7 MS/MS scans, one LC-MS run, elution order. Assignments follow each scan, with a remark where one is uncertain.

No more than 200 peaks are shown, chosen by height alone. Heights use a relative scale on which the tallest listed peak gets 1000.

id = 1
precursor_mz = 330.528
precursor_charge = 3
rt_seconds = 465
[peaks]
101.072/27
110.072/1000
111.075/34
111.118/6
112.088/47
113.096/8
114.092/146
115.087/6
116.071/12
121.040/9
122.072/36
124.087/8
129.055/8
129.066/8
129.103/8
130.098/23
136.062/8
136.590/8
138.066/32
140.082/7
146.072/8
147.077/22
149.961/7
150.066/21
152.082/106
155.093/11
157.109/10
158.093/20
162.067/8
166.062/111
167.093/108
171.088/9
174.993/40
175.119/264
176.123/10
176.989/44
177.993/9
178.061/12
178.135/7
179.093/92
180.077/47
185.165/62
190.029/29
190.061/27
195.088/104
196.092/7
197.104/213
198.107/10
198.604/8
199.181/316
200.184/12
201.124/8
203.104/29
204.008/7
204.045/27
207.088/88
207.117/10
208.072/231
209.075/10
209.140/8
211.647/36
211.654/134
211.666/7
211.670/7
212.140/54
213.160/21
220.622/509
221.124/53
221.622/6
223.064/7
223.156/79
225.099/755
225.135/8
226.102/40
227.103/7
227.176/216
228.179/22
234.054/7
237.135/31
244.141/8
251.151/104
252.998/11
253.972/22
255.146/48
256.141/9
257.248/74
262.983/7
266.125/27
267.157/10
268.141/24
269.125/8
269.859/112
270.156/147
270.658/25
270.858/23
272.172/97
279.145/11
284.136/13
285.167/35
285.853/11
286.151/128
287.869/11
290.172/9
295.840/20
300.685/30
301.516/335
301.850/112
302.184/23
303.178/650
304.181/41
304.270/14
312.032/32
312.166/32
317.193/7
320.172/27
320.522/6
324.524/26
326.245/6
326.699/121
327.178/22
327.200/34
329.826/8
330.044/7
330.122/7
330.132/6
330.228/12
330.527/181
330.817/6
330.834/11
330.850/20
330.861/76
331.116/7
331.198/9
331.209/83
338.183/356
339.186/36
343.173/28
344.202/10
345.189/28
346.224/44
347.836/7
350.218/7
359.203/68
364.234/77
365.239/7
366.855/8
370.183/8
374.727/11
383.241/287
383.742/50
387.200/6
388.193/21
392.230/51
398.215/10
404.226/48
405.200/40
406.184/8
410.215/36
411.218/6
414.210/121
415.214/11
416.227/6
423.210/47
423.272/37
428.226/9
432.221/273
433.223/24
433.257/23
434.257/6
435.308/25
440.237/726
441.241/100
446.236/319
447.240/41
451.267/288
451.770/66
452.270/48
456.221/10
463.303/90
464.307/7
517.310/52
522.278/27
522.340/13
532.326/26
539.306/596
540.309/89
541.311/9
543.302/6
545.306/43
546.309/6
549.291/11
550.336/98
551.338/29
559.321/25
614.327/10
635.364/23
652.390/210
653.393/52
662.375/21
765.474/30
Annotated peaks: 175.119 is y1 +R; 303.178 is y2 +Q; 440.237 is y3 +H; 220.622 is y3 2+; 539.306 is y4 +V; 270.156 is y4 2+; 652.390 is y5 +L; 326.699 is y5 2+; 765.474 is y6 +L; 383.241 is y6 2+; 301.516 is y7 3+ +H; 225.099 is b2 +SH; 338.183 is b3 +L; 451.267 is b4 +L; 550.336 is b5 +V; 344.202 is b6 2+ +H; 157.109 is y1-H2O; 158.093 is y1-NH3; 285.167 is y2-H2O; 286.151 is y2-NH3; 423.210 is y3-NH3; 522.278 is y4-NH3; 635.364 is y5-NH3; 374.727 is y6-NH3 2+; 207.088 is b2-H2O; 320.172 is b3-H2O; 433.257 is b4-H2O; 532.326 is b5-H2O; 197.104 is a2; 423.272 is a4; 522.340 is a5; 324.524 is p-H2O 3+; 330.527 is p 3+; 185.165 is internal-LV-CO; 199.181 is internal-LL-CO; 209.140 is internal-VH-CO; 213.160 is internal-LV; 223.156 is internal-HL-CO; 227.176 is internal-LL; 237.135 is internal-VH; 251.151 is internal-HL; 266.125 is internal-HQ; 326.245 is internal-LLV; 350.218 is internal-LVH; 364.234 is internal-HLL; 463.303 is internal-HLLV; 101.072 is imm. Q; 110.072 is imm. H; 112.088 is imm. R-NH3; 111.075 is imm. H 13C; 176.123 is y1 13C; 198.107 is a2 13C; 200.184 is internal-LL-CO 13C; 221.124 is y3 2+ 13C; 226.102 is b2 13C; 227.103 is b2 13C2; 228.179 is internal-LL 13C; 270.658 is y4 2+ 13C; 301.850 is y7 3+ 13C; 302.184 is y7 3+ 13C2; 304.181 is y2 13C; 327.200 is y5 2+ 13C; 339.186 is b3 13C; 365.239 is internal-HLL 13C; 383.742 is y6 2+ 13C; 434.257 is b4-H2O 13C; 441.241 is y3 13C; 452.270 is b4 13C; 464.307 is internal-HLLV 13C; 540.309 is y4 13C; 541.311 is y4 13C2; 551.338 is b5 13C; 653.393 is y5 13C
Proposed sequence: SHLLVHQR, 0.50 or SHLIVHQR, 0.50
The sequence fits with Ile and with Leu.

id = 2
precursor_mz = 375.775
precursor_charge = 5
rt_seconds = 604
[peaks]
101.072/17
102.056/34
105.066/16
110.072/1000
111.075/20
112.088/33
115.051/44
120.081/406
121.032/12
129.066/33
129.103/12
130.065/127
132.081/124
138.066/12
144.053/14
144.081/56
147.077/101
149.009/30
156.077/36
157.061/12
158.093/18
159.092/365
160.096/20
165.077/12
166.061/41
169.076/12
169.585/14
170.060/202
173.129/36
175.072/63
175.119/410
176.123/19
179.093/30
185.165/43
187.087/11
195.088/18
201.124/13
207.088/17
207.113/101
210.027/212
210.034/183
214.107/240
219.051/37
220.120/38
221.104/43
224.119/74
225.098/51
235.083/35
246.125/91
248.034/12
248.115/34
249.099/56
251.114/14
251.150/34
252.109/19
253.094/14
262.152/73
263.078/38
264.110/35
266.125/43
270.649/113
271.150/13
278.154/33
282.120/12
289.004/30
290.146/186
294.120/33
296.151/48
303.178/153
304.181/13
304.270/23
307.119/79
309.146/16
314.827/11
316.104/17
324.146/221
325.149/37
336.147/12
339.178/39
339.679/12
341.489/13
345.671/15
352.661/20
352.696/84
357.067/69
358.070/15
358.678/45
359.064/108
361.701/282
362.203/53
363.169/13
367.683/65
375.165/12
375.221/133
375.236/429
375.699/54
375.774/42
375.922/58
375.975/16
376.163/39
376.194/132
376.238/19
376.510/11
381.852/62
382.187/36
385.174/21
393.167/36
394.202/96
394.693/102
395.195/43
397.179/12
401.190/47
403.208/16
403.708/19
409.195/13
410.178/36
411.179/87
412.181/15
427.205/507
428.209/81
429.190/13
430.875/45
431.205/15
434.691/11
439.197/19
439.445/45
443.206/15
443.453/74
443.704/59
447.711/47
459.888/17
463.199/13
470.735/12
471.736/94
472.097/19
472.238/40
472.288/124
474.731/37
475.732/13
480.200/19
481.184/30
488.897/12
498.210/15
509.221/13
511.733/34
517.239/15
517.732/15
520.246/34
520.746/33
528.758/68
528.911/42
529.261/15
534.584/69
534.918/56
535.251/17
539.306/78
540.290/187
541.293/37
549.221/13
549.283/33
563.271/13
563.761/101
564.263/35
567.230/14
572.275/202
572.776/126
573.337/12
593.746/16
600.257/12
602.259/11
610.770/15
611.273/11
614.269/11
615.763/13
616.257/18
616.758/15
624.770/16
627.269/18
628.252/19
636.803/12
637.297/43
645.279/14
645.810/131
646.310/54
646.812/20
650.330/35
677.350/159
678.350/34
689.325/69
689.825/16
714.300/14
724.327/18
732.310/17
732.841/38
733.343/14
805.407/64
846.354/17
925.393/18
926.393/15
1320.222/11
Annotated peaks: 175.119 is y1 +R; 290.146 is y2 +D; 427.205 is y3 +H; 214.107 is y3 2+; 540.290 is y4 +L; 270.649 is y4 2+; 677.350 is y5 +H; 339.178 is y5 2+; 805.407 is y6 +Q; 403.208 is y6 2+; 471.736 is y7 2+ +H; 314.827 is y7 3+; 528.758 is y8 2+ +N; 572.275 is y9 2+ +S; 381.852 is y9 3+; 645.810 is y10 2+ +F; 430.875 is y10 3+; 689.325 is y11 2+ +S; 459.888 is y11 3+; 732.841 is y12 2+ +S; 488.897 is y12 3+; 534.584 is y13 3+ +H; 411.179 is b3 +SWH; 498.210 is b4 +S; 732.310 is b6 +SF; 410.178 is b7 2+ +S; 158.093 is y1-NH3; 409.195 is y3-H2O; 394.202 is y6-H2O 2+; 394.693 is y6-NH3 2+; 520.246 is y8-NH3 2+; 563.271 is y9-H2O 2+; 563.761 is y9-NH3 2+; 636.803 is y10-H2O 2+; 637.297 is y10-NH3 2+; 724.327 is y12-NH3 2+; 393.167 is b3-H2O; 480.200 is b4-H2O; 567.230 is b5-H2O; 714.300 is b6-H2O; 246.125 is a2; 375.774 is p 5+; 147.077 is internal-SS-CO; 157.061 is internal-SS-H2O; 175.072 is internal-SS; 207.088 is internal-HS-H2O; 225.098 is internal-HS; 251.150 is internal-HL; 252.109 is internal-NH; 253.094 is internal-HD; 266.125 is internal-HQ; 296.151 is internal-WH-CO; 324.146 is internal-WH; 101.072 is imm. Q; 110.072 is imm. H; 112.088 is imm. R-NH3; 120.081 is imm. F; 159.092 is imm. W; 111.075 is imm. H 13C; 160.096 is imm. W 13C; 176.123 is y1 13C; 271.150 is y4 2+ 13C; 325.149 is internal-WH 13C; 339.679 is y5 2+ 13C; 375.975 is p 5+ 13C; 382.187 is y9 3+ 13C; 395.195 is y6-NH3 2+ 13C; 412.181 is b3 13C; 428.209 is y3 13C; 431.205 is y10 3+ 13C; 472.238 is y7 2+ 13C; 520.746 is y8-NH3 2+ 13C; 529.261 is y8 2+ 13C; 534.918 is y13 3+ 13C; 535.251 is y13 3+ 13C2; 541.293 is y4 13C; 564.263 is y9-NH3 2+ 13C; 572.776 is y9 2+ 13C; 646.310 is y10 2+ 13C; 646.812 is y10 2+ 13C2; 678.350 is y5 13C; 689.825 is y11 2+ 13C; 733.343 is y12 2+ 13C
Proposed sequence: SWHSSFSNHQHLHDR, 0.99
Mods: none; Protein: Chromodomain-helicase-DNA-binding protein 9 (CHD9, Q3L8U1); Taxon: Homo sapiens; Order not shown by the fragments: S1-W2

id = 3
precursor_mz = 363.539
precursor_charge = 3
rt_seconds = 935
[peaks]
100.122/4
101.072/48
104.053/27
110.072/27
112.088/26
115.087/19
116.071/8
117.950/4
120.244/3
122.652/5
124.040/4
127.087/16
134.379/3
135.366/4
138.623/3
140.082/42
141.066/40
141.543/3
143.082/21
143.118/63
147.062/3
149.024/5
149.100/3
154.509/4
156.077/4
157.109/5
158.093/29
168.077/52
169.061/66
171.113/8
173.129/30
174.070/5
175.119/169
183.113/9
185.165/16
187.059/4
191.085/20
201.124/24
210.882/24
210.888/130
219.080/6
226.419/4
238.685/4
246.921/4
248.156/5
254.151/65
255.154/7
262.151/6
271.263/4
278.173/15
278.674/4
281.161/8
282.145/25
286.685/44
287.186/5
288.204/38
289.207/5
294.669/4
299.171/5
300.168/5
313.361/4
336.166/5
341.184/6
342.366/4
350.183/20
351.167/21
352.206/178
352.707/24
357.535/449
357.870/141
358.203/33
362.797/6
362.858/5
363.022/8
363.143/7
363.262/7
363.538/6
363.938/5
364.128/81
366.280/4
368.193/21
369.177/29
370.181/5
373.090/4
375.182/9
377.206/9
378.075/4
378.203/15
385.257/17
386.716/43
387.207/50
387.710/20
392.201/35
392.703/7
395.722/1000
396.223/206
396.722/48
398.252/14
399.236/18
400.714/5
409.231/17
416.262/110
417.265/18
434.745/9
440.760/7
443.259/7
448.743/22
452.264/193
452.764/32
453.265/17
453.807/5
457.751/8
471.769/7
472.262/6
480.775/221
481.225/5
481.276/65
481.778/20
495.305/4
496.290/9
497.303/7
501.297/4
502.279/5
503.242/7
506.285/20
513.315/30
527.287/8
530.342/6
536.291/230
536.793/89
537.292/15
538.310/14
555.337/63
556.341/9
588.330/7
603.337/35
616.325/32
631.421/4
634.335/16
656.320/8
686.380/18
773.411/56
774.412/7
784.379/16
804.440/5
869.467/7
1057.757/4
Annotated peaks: 175.119 is y1 +R; 288.204 is y2 +I; 416.262 is y3 +Q; 286.685 is y4 2+ +R; 352.206 is y5 2+ +M; 395.722 is y6 2+ +S; 452.264 is y7 2+ +L; 480.775 is y8 2+ +G; 299.171 is b3 +QGL; 457.751 is b8 2+; 157.109 is y1-H2O; 398.252 is y3-H2O; 399.236 is y3-NH3; 555.337 is y4-NH3; 278.173 is y4-NH3 2+; 686.380 is y5-NH3; 773.411 is y6-NH3; 386.716 is y6-H2O 2+; 387.207 is y6-NH3 2+; 443.259 is y7-H2O 2+; 471.769 is y8-H2O 2+; 472.262 is y8-NH3 2+; 168.077 is b2-H2O; 169.061 is b2-NH3; 281.161 is b3-H2O; 282.145 is b3-NH3; 368.193 is b4-H2O; 369.177 is b4-NH3; 656.320 is b6-NH3; 784.379 is b7-NH3; 392.201 is b7-H2O 2+; 448.743 is b8-H2O 2+; 101.072 is a1; 158.093 is a2; 357.535 is p-H2O 3+; 363.538 is p 3+; 143.118 is internal-GL-CO; 171.113 is internal-GL; 173.129 is internal-LS-CO; 183.113 is internal-LS-H2O; 191.085 is internal-SM-CO; 201.124 is internal-LS; 219.080 is internal-SM; 375.182 is internal-SMR; 503.242 is internal-SMRQ; 104.053 is imm. M; 112.088 is imm. R-NH3; 278.674 is y4-NH3 2+ 13C; 287.186 is y4 2+ 13C; 289.207 is y2 13C; 352.707 is y5 2+ 13C; 357.870 is p-H2O 3+ 13C; 358.203 is p-H2O 3+ 13C2; 370.181 is b4-NH3 13C; 387.710 is y6-NH3 2+ 13C; 392.703 is b7-H2O 2+ 13C; 396.223 is y6 2+ 13C; 396.722 is y6 2+ 13C2; 417.265 is y3 13C; 452.764 is y7 2+ 13C; 453.265 is y7 2+ 13C2; 481.276 is y8 2+ 13C; 481.778 is y8 2+ 13C2; 556.341 is y4-NH3 13C; 774.412 is y6-NH3 13C
Proposed sequence: QGLSMRQIR, 0.99
Mods: none; Order not shown by the fragments: none

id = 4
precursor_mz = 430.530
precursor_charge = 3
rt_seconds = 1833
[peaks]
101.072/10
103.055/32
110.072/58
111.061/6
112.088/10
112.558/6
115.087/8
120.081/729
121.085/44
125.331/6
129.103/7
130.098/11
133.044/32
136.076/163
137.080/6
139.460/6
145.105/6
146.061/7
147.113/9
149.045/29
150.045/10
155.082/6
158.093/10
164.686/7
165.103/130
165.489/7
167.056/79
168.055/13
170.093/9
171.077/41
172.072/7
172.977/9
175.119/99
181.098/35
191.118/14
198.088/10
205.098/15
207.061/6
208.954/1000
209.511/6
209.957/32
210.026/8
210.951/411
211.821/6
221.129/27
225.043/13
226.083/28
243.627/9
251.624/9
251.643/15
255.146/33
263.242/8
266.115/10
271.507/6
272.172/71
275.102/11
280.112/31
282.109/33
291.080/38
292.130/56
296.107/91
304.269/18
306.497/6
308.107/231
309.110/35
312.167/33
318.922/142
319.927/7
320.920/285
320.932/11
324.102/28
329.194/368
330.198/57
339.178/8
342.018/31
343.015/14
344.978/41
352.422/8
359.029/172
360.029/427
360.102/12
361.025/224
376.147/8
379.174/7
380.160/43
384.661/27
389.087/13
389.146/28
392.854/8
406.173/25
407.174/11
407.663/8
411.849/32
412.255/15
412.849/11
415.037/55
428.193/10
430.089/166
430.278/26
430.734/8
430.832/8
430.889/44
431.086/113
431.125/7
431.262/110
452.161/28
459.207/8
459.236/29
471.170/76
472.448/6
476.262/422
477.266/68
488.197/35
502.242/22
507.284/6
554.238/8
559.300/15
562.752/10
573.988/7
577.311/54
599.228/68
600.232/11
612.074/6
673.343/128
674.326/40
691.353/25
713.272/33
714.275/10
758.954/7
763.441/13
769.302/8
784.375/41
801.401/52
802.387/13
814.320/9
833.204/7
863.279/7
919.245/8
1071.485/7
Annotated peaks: 175.119 is y1 +R; 272.172 is y2 +P; 329.194 is y3 +G; 165.103 is y3 2+; 476.262 is y4 +F; 577.311 is y5 +T; 691.353 is y6 +N; 308.107 is b2 +FC(cam); 471.170 is b3 +Y; 599.228 is b4 +Q; 713.272 is b5 +N; 814.320 is b6 +T; 158.093 is y1-NH3; 255.146 is y2-NH3; 312.167 is y3-NH3; 459.236 is y4-NH3; 559.300 is y5-H2O; 673.343 is y6-H2O; 674.326 is y6-NH3; 801.401 is y7-H2O; 802.387 is y7-NH3; 562.752 is y9-H2O 2+; 280.112 is a2; 155.082 is internal-GP; 205.098 is internal-FG; 292.130 is internal-YQ; 296.107 is internal-C(cam)Y-CO; 324.102 is internal-C(cam)Y; 406.173 is internal-YQN; 452.161 is internal-C(cam)YQ; 101.072 is imm. Q; 112.088 is imm. R-NH3; 120.081 is imm. F; 133.044 is imm. C(cam); 136.076 is imm. Y; 121.085 is imm. F 13C; 137.080 is imm. Y 13C; 309.110 is b2 13C; 330.198 is y3 13C; 407.174 is internal-YQN 13C; 477.266 is y4 13C; 600.232 is b4 13C; 714.275 is b5 13C
Proposed sequence: FC(cam)YQNTFGPR, 0.99
Mods: carbamidomethylation on C2; Protein: Zinc finger protein with KRAB and SCAN domains 1 (ZKSCAN1, P17029); Taxon: Homo sapiens; Order not shown by the fragments: F1-C2

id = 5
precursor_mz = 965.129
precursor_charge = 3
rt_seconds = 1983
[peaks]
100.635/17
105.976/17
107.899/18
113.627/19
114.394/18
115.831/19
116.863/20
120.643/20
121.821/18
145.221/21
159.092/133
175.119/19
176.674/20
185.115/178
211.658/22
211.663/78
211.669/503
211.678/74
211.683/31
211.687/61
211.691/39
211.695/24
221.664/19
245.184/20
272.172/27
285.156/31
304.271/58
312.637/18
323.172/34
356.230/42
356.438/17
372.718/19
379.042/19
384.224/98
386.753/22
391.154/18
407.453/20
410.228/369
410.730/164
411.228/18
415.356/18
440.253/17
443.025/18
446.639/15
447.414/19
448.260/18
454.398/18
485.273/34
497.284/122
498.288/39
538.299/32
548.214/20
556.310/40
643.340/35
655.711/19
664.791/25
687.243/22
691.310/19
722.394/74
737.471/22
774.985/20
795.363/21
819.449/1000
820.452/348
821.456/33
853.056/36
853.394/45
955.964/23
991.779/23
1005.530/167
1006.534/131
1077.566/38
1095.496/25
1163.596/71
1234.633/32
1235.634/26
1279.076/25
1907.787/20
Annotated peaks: 175.119 is y1 +R; 272.172 is y2 +P; 497.284 is y4 +PQ; 722.394 is y6 +PQ; 819.449 is y7 +P; 410.228 is y7 2+; 1005.530 is y8 +W; 1163.596 is y10 +SA; 1234.633 is y11 +A; 285.156 is b4; 384.224 is b5 +V; 485.273 is b6 +T; 556.310 is b7 +A; 643.340 is b8 +S; 538.299 is b7-H2O; 356.230 is a5; 323.172 is internal-PPQ; 159.092 is imm. W; 410.730 is y7 2+ 13C; 411.228 is y7 2+ 13C2; 498.288 is y4 13C; 820.452 is y7 13C; 821.456 is y7 13C2; 1006.534 is y8 13C; 1235.634 is y11 13C
Proposed sequence: GGGLVTASGGGSTNNNAGGEASAWPPQPQPR isolated at M+1, 0.65 or GGGLVTASGGGSTNNN(deam)AGGEASAWPPQPQPR, 0.10 or GGGLVTASGGGSTNN(deam)NAGGEASAWPPQPQPR, 0.10 or GGGLVTASGGGSTN(deam)NNAGGEASAWPPQPQPR, 0.05
Protein: Zinc finger and BTB domain-containing protein 10 (ZBTB10, Q96DT7); Taxon: Homo sapiens

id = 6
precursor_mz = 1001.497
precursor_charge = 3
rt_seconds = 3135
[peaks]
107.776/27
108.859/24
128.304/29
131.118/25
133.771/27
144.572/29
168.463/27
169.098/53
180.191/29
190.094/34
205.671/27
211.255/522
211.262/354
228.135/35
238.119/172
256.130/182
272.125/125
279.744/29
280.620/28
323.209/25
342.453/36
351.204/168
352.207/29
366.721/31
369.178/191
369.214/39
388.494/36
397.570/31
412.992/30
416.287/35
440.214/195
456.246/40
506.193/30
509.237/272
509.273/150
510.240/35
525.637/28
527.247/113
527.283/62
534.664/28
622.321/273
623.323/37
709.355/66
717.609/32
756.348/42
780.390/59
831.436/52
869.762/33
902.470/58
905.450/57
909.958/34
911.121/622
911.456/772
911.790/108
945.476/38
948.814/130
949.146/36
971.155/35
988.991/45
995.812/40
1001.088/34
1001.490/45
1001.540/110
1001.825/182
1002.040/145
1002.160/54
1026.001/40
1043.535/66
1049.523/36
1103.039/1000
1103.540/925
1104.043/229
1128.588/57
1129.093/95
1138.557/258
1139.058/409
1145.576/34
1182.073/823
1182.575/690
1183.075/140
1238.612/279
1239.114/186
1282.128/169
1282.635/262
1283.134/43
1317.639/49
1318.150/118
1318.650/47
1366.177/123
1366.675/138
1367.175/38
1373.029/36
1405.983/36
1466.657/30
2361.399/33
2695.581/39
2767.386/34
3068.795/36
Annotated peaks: 831.436 is y7; 902.470 is y8 +A; 909.958 is y16 2+; 945.476 is y17 2+ +A; 988.991 is y18 2+ +S; 1103.039 is y20 2+ +PM; 1138.557 is y21 2+ +A; 1182.073 is y22 2+ +S; 1238.612 is y23 2+ +L; 1282.128 is y24 2+ +S; 1317.639 is y25 2+ +A; 1366.177 is y26 2+ +P; 911.121 is y26 3+; 948.814 is y27 3+ +L; 272.125 is b2 +(carb)-DL; 369.178 is b3 +P; 440.214 is b4 +A; 527.247 is b5 +S; 509.237 is b5-H2O; 622.321 is b6-H2O; 709.355 is b7-H2O; 780.390 is b8-H2O; 995.812 is p-NH3 3+; 1001.490 is p 3+; 169.098 is internal-PA; 238.119 is internal-PAS-H2O; 256.130 is internal-PAS; 369.214 is internal-LPAS; 456.246 is internal-PASLS; 527.283 is internal-PASLSA; 510.240 is b5-H2O 13C; 623.323 is b6-H2O 13C; 911.456 is y26 3+ 13C; 911.790 is y26 3+ 13C2; 949.146 is y27 3+ 13C; 1103.540 is y20 2+ 13C; 1104.043 is y20 2+ 13C2; 1139.058 is y21 2+ 13C; 1182.575 is y22 2+ 13C; 1183.075 is y22 2+ 13C2; 1239.114 is y23 2+ 13C; 1282.635 is y24 2+ 13C; 1283.134 is y24 2+ 13C2; 1318.150 is y25 2+ 13C; 1318.650 is y25 2+ 13C2; 1366.675 is y26 2+ 13C; 1367.175 is y26 2+ 13C2
Proposed sequence: (carb)-DLPASLSAPMSAAHQLQAMHAQSAELQR, 0.90
Mods: carbamylation on the N-terminus; Protein: Atrophin-1 (ATN1, P54259); Taxon: Homo sapiens; Order not shown by the fragments: P9-M10, A13-H20, Q22-R28

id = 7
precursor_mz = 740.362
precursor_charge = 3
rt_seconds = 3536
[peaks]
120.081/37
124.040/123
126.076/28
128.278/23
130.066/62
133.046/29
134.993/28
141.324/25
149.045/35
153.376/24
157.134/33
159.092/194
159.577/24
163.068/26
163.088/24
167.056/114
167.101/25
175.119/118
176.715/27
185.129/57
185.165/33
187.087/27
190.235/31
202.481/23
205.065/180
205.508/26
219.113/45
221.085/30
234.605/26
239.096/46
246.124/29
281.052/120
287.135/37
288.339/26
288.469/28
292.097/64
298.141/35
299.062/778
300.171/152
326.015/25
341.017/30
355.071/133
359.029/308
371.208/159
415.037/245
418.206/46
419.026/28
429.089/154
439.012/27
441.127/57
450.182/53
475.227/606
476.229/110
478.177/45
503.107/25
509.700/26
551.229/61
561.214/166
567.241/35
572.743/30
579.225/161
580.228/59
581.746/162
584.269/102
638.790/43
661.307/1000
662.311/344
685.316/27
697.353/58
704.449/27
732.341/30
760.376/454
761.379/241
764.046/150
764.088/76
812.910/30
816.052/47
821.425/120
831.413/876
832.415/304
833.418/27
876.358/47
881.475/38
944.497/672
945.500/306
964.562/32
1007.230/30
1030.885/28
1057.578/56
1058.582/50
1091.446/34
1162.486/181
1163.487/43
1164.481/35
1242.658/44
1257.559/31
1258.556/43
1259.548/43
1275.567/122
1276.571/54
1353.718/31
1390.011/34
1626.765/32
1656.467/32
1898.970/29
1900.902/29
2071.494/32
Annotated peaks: 175.119 is y1 +R; 418.206 is y3 +NE; 475.227 is y4 +G; 661.307 is y5 +W; 760.376 is y6 +V; 831.413 is y7 +A; 944.497 is y8 +I; 1057.578 is y9 +L; 1242.658 is y11 +NA; 205.065 is b2 +GM(ox); 292.097 is b3 +S; 478.177 is b4 +W; 579.225 is b5 +T; 876.358 is b8 +PAE; 1091.446 is b10 +TN; 1162.486 is b11 +A; 1275.567 is b12 +L; 287.135 is y2-NH3; 561.214 is b5-H2O; 1257.559 is b12-H2O; 450.182 is a4; 551.229 is a5; 157.134 is internal-AL-CO; 185.129 is internal-AL; 298.141 is internal-PAE; 584.269 is internal-PAETNA; 159.092 is imm. W; 476.229 is y4 13C; 580.228 is b5 13C; 662.311 is y5 13C; 761.379 is y6 13C; 832.415 is y7 13C; 833.418 is y7 13C2; 945.500 is y8 13C; 1058.582 is y9 13C; 1163.487 is b11 13C; 1164.481 is b11 13C2; 1258.556 is b12-H2O 13C; 1276.571 is b12 13C
Proposed sequence: GM(ox)SWTPAETNALIAVWGNER, 0.99
Mods: oxidation on M2; Protein: Myb/SANT-like DNA-binding domain-containing protein 2 (MSANTD2, Q6P1R3); Taxon: Homo sapiens; Order not shown by the fragments: G1-M2, P6-E8, N18-E19

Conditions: Source organism: Homo sapiens. Digestion was done with trypsin. The peptide ions were fragmented by HCD.